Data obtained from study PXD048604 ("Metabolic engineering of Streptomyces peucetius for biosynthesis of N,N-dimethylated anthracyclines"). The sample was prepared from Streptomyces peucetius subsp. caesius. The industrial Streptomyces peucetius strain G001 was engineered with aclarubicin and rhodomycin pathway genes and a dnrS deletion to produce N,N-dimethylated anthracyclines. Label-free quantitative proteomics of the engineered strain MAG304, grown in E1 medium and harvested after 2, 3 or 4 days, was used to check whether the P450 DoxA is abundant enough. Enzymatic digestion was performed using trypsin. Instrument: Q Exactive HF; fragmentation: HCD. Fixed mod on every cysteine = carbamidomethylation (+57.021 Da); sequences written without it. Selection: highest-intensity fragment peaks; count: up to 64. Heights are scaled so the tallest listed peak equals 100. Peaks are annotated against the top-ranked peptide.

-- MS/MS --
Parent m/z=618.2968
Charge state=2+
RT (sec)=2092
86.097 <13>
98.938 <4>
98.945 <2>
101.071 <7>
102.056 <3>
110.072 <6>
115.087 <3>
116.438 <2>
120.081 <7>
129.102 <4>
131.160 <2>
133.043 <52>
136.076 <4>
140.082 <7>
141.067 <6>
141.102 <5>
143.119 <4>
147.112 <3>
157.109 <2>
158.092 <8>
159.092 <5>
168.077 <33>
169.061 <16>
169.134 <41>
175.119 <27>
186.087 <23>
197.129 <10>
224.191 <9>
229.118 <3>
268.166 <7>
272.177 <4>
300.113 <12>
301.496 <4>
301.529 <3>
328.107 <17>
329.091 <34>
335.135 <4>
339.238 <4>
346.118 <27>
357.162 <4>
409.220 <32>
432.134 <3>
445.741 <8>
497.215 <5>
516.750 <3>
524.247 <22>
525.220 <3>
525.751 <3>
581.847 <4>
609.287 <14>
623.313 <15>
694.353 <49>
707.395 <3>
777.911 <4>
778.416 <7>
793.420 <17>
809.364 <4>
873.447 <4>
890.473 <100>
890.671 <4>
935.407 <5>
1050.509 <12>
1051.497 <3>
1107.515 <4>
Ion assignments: 175.119 is y1 +R, 409.220 is y3 +SF, 524.247 is y4 +D, 623.313 is y5 +V, 694.353 is y6 +A, 793.420 is y7 +V, 890.473 is y8 +P, 445.741 is y8²⁺, 1050.509 is y9 +C, 525.751 is y9²⁺, 186.087 is b2 +QG, 346.118 is b3 +C, 157.109 is y1-H2O, 873.447 is y8-NH3, 516.750 is y9-H2O²⁺, 168.077 is b2-H2O, 169.061 is b2-NH3, 328.107 is b3-H2O, 329.091 is b3-NH3, 809.364 is b8-H2O, 101.071 is a1, 158.092 is a2, 609.287 is prec-H2O²⁺, 169.134 is internal PV-CO, 197.129 is internal PV, 268.166 is internal PVA, 357.162 is internal CPV, 120.081 is F immonium, 133.043 is C(cam) immonium
Leading candidate: QGCPVAVDSFR
Match confidence: 99%
Lower-ranked matches: none
Elemental formula: C52H82N16O17S
Calculated mass: 1234.5765 Da
Mass error: +2.1 ppm
Protein: Glucokinase (OGH68_09320, A0ABY6I3V7)
Location: 224-234
Residues whose order the peaks leave open: Q1-G2, S9-F10